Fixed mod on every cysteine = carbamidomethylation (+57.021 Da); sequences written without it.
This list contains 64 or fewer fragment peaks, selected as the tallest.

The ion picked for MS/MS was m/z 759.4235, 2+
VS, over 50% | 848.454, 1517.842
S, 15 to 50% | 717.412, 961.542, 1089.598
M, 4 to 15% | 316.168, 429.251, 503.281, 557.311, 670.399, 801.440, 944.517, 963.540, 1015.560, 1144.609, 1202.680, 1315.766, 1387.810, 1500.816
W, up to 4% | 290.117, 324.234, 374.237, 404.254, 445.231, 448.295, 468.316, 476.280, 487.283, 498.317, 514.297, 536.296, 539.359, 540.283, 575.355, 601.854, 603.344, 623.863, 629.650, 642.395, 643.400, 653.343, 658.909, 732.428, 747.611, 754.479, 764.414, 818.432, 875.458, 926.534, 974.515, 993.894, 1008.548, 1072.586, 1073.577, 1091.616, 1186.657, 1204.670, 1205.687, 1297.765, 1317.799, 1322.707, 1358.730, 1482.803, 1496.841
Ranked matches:
* MAILQIMK[hydroxyisobutyryl]ELNK	high, 90%
Theoretical neutral mass: 1516.8357 Da | Mass error: -2.1 ppm | Explained intensity: 75% | Bonds covered: 8 of 11 | Species: Mus musculus
Peaks accounted for:
- y3, 374.24
- y4, 503.28
- y5, 717.41
- y6, 848.45
- y7, 961.54
- y8, 1089.60
- y9, 1202.68
- y10, 1315.77
- b3, 316.17
- b4, 429.25
- b5, 557.31
- b6, 670.40
- b7, 801.44
- b8, 1015.56
- b9, 1144.61
- y7-NH3, 944.52
- y8-H2O++, 536.30
- y10-H2O, 1297.77
- b5-NH3, 540.28
- precursor, 1517.84
- int. ILQI, 468.32

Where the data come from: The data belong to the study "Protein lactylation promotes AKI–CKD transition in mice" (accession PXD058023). The sample comes from Mus musculus. Conditions of this sample: material: kidney. The proteins underwent trypsin digestion. Analysis was carried out on timsTOF Pro. Multiply charged fragments may be listed at their singly charged m/z, since the data were charge-deconvoluted.